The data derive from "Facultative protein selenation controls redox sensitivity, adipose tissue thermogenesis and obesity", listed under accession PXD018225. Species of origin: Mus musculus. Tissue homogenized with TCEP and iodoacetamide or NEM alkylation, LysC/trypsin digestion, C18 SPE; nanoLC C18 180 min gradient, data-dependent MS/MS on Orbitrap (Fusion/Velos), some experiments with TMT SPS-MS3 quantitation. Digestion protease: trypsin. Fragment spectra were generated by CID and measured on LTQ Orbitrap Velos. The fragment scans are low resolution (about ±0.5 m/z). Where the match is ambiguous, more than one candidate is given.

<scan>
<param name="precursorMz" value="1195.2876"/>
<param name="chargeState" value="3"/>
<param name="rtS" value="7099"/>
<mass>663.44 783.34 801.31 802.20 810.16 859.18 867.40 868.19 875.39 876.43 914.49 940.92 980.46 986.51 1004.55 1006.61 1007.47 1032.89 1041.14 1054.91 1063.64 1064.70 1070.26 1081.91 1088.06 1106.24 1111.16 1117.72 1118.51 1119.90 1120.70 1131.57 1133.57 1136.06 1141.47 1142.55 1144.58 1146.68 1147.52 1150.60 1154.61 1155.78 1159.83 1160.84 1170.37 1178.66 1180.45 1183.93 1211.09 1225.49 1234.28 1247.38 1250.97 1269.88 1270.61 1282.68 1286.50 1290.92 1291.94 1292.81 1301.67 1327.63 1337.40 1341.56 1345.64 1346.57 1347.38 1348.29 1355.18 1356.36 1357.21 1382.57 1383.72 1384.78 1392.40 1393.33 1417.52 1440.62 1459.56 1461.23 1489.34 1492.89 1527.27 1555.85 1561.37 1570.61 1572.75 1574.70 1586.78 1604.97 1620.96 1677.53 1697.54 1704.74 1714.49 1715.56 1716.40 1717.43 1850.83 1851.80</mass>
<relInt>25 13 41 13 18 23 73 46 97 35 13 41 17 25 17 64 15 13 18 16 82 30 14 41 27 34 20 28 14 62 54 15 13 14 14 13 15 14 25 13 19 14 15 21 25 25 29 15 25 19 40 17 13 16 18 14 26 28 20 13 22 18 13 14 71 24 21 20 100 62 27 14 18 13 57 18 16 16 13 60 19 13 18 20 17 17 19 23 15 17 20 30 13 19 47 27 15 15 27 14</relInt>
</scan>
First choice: (tmt)-NTQLDLMSK(tmt)EDFMNIC(nem)IEPDTVSK(tmt) - 0.99
PTMs: a TMT 6/10/11-plex tag on the N-terminus, a TMT 6/10/11-plex tag on K9, N-ethylmaleimide on C16 and a TMT 6/10/11-plex tag on K24
Theoretical neutral mass: 3582.8228 Da
Cleavages seen: 14 of 23
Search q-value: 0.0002
Source protein: Acylglycerol kinase, mitochondrial (Agk, Q9ESW4)
Residues: 318-341
Taxon: Mus musculus
Peaks accounted for: 663.44: y4, 783.34: b5-H2O, 801.31: b5, 802.20: b5+i, 867.40: b11²⁺, 875.39: y6, 876.43: y6+i, 914.49: b6, 940.92: b12²⁺, 1004.55: y7, 1006.61: b13²⁺, 1063.64: b14²⁺, 1111.16: b15-H2O²⁺, 1119.90: b15²⁺, 1234.28: b16²⁺, 1270.61: y17²⁺, 1327.63: y9-H2O, 1345.64: y9, 1346.57: y9+i, 1355.18: b18²⁺, 1392.40: y19²⁺, 1461.23: b20²⁺, 1561.37: b22²⁺ or y22-H2O²⁺, 1572.75: y11, 1604.97: b23²⁺, 1620.96: y23²⁺, 1850.83: y13, 1851.80: y13+i